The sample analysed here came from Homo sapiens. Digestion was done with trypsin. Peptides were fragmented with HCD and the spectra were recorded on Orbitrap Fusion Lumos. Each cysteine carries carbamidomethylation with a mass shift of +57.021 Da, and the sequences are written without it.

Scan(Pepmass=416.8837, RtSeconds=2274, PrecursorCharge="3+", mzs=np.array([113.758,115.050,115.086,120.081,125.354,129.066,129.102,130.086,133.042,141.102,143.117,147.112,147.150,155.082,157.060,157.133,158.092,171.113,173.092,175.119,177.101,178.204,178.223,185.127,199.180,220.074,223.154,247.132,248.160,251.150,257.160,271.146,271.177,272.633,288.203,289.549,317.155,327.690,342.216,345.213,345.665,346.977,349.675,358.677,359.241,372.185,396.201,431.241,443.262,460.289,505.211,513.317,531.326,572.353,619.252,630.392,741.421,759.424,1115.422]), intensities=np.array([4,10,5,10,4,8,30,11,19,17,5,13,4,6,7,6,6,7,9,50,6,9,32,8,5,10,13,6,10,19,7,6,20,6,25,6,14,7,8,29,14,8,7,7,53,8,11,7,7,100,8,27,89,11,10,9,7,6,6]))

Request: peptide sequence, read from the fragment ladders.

At charge 3+, a precursor m/z of 416.8837 gives a neutral mass of 1247.629 Da.

Beginning at water plus a proton (19.018), read the y ions from the C-terminus:
y1 175.119: +156.101 = R
y2 288.203: +113.084 = L/I
y3 359.241: +71.038 = A
y4 460.289: +101.048 = T
y5 531.326: +71.037 = A
y6 630.392: +99.066 = V
Mass difference, last y ion to MH+: 618.24 = a gap of unknown composition

Partial sequence: {618.24}VATALR. Read L as L or I.

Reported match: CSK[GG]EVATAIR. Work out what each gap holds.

618.24: C[Carbamidomethyl]SK[GG]E, 618.243 by calculation
Whole peptide: calculated 1247.629 Da, measured 1247.629.

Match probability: 0.99
Explained peaks:
a1 133.042
internal VA-CO 143.117
internal AT-H2O 155.082
internal AI-CO 157.133
y1-NH3 158.092
internal VA 171.113
internal AT 173.092
y1 175.119
internal AI 185.127
a2 220.074
y5-H2O^2 257.160
y2-NH3 271.177
y2 288.203
y3-NH3 342.216
y3 359.241
y4-NH3 443.262
y4 460.289
y5-H2O 513.317
y5 531.326
b4 619.252
y6 630.392
y7-H2O 741.421